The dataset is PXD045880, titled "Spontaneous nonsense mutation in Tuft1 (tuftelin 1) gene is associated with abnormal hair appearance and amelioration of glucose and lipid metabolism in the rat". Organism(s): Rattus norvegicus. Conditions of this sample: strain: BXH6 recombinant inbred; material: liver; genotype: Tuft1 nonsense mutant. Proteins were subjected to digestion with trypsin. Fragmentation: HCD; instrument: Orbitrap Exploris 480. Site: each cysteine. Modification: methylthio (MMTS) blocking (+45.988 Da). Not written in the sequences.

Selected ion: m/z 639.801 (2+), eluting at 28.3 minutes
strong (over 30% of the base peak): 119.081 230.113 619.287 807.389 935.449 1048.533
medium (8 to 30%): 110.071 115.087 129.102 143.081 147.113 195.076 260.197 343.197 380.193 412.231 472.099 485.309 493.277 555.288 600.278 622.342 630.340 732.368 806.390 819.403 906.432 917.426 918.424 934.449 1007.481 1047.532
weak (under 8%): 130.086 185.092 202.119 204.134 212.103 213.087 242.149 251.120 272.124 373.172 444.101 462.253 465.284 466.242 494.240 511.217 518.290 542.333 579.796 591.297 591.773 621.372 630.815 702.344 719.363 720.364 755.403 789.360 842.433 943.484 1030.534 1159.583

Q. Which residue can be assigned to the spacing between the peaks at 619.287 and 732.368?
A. Gap 113.081: leucine or isoleucine (L/I), residue mass 113.084.

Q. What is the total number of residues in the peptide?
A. Peptide length = 12 residues.

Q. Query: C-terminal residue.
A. Residue: arginine (R).

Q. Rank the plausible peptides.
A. {"AAETSSIPAM(ox)ER": 0.99}

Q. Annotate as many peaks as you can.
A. y5 at 619.287, y6 at 732.368, y7 at 819.403, y8 at 906.432, y9 at 1007.481, b2 at 143.081, b3 at 272.124, b4 at 373.172, y5-CH4SO at 555.288, y7-CH4SO at 755.403, y8-CH4SO at 842.433, y9-CH4SO at 943.484, a2 at 115.087
Probable co-eluting peptide: TQIQSQESDLK, 2+, precursor 638.82. Ions: y1 at 147.113, b2 at 230.113, y2 at 260.197, b3 at 343.197, y4 at 462.253, y5 at 591.297, y7 at 806.390, y8 at 934.449, y9 at 1047.532